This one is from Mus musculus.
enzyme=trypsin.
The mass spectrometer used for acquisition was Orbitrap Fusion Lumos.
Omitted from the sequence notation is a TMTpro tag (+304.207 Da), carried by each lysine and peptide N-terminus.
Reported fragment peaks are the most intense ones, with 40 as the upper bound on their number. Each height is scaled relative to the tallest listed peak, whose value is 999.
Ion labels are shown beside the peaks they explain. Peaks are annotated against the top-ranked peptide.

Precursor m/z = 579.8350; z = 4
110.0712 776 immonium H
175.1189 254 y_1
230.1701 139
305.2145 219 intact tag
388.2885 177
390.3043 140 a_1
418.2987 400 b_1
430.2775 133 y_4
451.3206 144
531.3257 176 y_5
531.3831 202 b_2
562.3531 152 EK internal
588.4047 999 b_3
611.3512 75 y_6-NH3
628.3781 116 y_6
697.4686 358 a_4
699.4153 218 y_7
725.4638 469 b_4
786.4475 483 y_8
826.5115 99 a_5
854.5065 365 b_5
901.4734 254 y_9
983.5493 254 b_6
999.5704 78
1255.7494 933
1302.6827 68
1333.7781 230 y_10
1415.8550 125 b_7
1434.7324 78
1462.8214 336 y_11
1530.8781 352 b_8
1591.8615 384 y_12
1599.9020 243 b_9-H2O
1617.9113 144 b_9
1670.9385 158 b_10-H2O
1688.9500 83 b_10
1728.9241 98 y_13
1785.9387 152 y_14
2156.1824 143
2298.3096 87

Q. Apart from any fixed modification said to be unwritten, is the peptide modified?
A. No, none to report.

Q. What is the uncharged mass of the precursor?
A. First m/z − 1.00728, then × 4: 2315.311 Da.

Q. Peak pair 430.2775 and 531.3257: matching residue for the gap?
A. Between the peaks lies a gap of 101.0482, matching threonine (T), for which the residue mass is 101.0477.

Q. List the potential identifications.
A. LIGHEEKDSAPTGVVR - 99%